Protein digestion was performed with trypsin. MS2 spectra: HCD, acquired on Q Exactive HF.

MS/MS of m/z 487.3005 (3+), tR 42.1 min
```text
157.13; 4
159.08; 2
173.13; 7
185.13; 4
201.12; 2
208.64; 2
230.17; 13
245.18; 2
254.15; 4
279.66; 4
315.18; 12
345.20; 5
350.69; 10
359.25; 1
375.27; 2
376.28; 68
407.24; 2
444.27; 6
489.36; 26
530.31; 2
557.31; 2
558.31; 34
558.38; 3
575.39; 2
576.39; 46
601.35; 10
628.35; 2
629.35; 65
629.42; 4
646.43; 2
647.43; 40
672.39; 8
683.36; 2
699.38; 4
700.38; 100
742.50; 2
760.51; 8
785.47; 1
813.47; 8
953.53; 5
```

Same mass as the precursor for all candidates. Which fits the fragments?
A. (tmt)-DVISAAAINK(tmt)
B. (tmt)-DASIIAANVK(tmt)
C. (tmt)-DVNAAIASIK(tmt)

C: (tmt)-DVNAAIASIK(tmt).

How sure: firm, 99%
Labelled peaks: 157.13 [int(AI-CO)] | 159.08 [int(AS)] | 173.13 [int(SI-CO)] | 185.13 [int(AI)] | 201.12 [int(SI)] | 230.17 [whole tag] | 245.18 [y2++] | 345.20 [b1] | 359.25 [y1-NH3] | 376.28 [y1] | 444.27 [b2] | 489.36 [y2] | 530.31 [a3] | 558.31 [b3] | 558.38 [y3-H2O] | 576.39 [y3] | 601.35 [a4] | 629.35 [b4] | 629.42 [y4-H2O] | 647.43 [y4] | 672.39 [a5] | 683.36 [b5-NH3] | 700.38 [b5] | 742.50 [y5-H2O] | 760.51 [y5] | 785.47 [a6] | 813.47 [b6] | 953.53 [b8-H2O]